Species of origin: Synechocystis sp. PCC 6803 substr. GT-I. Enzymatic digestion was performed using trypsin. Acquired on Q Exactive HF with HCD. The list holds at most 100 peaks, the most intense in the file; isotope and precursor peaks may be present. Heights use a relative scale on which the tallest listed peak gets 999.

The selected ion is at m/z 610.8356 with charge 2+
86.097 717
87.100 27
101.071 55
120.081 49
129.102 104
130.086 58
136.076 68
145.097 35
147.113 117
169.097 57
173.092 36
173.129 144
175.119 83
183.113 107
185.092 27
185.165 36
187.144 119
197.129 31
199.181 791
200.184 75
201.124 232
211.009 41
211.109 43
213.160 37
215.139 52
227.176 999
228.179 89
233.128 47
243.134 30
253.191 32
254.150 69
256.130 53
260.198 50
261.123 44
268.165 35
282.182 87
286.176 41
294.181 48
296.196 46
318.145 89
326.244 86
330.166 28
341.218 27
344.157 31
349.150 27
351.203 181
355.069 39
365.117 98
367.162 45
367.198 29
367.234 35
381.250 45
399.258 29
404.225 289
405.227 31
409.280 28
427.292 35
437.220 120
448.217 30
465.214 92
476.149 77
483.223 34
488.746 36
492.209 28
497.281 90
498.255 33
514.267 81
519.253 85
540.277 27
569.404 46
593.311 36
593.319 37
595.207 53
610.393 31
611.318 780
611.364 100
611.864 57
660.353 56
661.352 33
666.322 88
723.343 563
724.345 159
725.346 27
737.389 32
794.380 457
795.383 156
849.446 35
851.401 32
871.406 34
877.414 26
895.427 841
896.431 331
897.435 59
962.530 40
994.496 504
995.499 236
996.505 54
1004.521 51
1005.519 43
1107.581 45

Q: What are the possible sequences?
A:
1) LLVTAGFDGTAR [99%]

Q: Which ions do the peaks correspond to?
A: y1 +R at 175.119 | y4 +GTA at 404.225 | y5 +D at 519.253 | y6 +F at 666.322 | y7 +G at 723.343 | y8 +A at 794.380 | y9 +T at 895.427 | y9 2+ at 448.217 | y10 +V at 994.496 | y11 +L at 1107.581 | b2 +LL at 227.176 | b3 +V at 326.244 | b4 +T at 427.292 | y9-H2O at 877.414 | y10-H2O 2+ at 488.746 | b4-H2O at 409.280 | a2 at 199.181 | internal TA-CO at 145.097 | internal TA at 173.092 | internal VT-CO at 173.129 | internal VT-H2O at 183.113 | internal LV-CO at 185.165 | internal VT at 201.124 | internal LV at 213.160 | immonium L/I at 86.097 | immonium F at 120.081 | immonium L/I isotope at 87.100 | a2 isotope at 200.184 | b2 isotope at 228.179 | y4 isotope at 405.227 | y7 isotope at 724.345 | y7 2nd isotope at 725.346 | y8 isotope at 795.383 | y9 isotope at 896.431 | y9 2nd isotope at 897.435 | y10 isotope at 995.499 | y10 2nd isotope at 996.505

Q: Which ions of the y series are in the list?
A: y1, y4, y5, y6, y7, y8, y9, y10 and y11.

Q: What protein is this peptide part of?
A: Uncharacterized WD repeat-containing protein slr1410 (slr1410, P73595), residues 236 to 247.

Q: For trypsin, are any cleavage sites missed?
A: None.

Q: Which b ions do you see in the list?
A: b2, b3 and b4.